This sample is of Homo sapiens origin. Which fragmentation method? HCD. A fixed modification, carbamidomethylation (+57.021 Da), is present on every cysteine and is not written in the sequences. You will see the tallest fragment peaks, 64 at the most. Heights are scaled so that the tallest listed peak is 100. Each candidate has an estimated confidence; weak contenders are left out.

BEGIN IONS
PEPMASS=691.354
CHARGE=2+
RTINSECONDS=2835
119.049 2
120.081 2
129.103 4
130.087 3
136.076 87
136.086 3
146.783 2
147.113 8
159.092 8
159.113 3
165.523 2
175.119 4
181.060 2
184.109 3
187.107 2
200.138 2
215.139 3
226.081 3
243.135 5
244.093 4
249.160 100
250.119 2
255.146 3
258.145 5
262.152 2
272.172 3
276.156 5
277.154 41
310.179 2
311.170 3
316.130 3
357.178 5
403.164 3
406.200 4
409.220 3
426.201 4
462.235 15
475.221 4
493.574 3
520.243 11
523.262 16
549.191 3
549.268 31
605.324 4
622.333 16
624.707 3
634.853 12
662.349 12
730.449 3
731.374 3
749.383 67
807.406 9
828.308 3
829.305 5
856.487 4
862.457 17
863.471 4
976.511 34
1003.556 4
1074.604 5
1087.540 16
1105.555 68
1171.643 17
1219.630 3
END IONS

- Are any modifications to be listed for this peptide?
  Negative.

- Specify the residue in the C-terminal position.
  The residue is lysine (K).

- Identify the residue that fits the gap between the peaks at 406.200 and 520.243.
  The observed gap, 114.043, agrees with the residue mass of asparagine (N), 114.043.

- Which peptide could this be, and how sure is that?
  {"YLENISLSWEK": 0.99}

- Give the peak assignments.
  129.103,y1-H2O
130.087,y1-NH3
136.076,immonium Y
147.113,y1
159.092,immonium W
215.139,internal-LE-CO
226.081,internal-EN-H2O
243.135,internal-LE
244.093,internal-EN
249.160,a2
258.145,y2-H2O
276.156,y2
277.154,b2
316.130,internal-WE
357.178,internal-LEN
403.164,internal-SWE
406.200,b3
462.235,y3
520.243,b4
549.268,y4
662.349,y5
731.374,y6-H2O
749.383,y6
976.511,y8
1087.540,y9-H2O
1105.555,y9

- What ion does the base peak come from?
  The signal at m/z 249.160 is annotated a2: the first 2 residues (YL), charge 1+, minus CO.

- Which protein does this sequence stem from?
  Testis-expressed protein 13A (TEX13A, Q9BXU3), residues 35 to 45.

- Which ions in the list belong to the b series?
  b2, b3 and b4.

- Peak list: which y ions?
  y1, y2, y3, y4, y5, y6, y8 and y9.